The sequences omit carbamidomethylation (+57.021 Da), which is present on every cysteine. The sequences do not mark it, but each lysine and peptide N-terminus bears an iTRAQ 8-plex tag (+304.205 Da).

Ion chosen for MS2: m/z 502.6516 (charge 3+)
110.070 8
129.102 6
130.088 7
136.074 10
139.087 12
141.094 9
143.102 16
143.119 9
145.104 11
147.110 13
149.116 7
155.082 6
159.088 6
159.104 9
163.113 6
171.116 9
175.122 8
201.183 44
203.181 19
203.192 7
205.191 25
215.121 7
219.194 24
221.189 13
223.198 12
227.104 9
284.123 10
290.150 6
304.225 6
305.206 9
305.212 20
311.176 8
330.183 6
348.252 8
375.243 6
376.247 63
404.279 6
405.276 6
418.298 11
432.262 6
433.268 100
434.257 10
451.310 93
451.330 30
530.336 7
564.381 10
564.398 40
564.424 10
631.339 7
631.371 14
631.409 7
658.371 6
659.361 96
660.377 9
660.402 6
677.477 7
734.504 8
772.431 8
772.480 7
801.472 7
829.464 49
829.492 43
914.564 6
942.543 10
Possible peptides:
* AGPELGLLK (prob. 99%)
Theoretical neutral mass: 1504.9438 Da | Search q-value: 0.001 | From protein: Conserved oligomeric Golgi complex subunit 7 (COG7, A0ABI7ZMU3) | Residues: 305-313 | Protein's organism: Felis catus | Order not shown by the fragments: P3-E4
Peak annotations: b2 433.268, b4 659.361, y1 451.310, b1 376.247, b6 829.464, y2 564.398, cleaved tag 305.212, b7 942.543, int. GPE 284.123, a1 348.252, y4 734.504, y3 677.477, a6 801.472, a2 405.276

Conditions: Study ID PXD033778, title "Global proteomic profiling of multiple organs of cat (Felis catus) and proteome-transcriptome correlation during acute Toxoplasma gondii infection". The sample is from Felis catus. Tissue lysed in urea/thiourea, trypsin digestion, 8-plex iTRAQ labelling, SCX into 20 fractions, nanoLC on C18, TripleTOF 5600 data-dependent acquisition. The sample: time: 7 days post-infection. The protease here was trypsin. Measured on TripleTOF 5600.